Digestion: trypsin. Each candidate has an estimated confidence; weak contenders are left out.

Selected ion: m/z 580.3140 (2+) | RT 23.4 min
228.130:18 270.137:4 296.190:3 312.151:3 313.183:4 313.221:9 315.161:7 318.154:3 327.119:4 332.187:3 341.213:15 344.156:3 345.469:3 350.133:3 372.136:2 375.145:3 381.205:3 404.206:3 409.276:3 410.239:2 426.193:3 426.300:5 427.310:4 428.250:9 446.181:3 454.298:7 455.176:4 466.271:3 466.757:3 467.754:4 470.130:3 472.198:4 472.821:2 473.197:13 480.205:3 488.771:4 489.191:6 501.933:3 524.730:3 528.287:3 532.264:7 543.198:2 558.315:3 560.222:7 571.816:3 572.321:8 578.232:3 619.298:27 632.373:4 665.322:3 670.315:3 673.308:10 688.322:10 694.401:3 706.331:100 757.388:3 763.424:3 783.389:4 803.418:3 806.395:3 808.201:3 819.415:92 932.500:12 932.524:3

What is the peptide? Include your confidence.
{"GGLILSSAENAK": 0.99}

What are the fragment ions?
| m/z | ion |
|---|---|
| 228.130 | b3 |
| 313.221 | a4 |
| 315.161 | y3-NH3 |
| 332.187 | y3 |
| 341.213 | b4 |
| 375.145 | SSAE internal |
| 426.300 | a5 |
| 454.298 | b5 |
| 466.757 | y9^2+ |
| 532.264 | y5 |
| 571.816 | prec-NH3^2+ |
| 619.298 | y6 |
| 688.322 | y7-H2O |
| 706.331 | y7 |
| 819.415 | y8 |
| 932.500 | y9 |

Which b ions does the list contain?
b3, b4 and b5.

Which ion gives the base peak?
The ion y7 accounts for m/z 706.331: the last 7 residues (SSAENAK), charge 1+.

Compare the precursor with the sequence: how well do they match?
With a calculated m/z of 580.3195, the error comes to -9.5 ppm.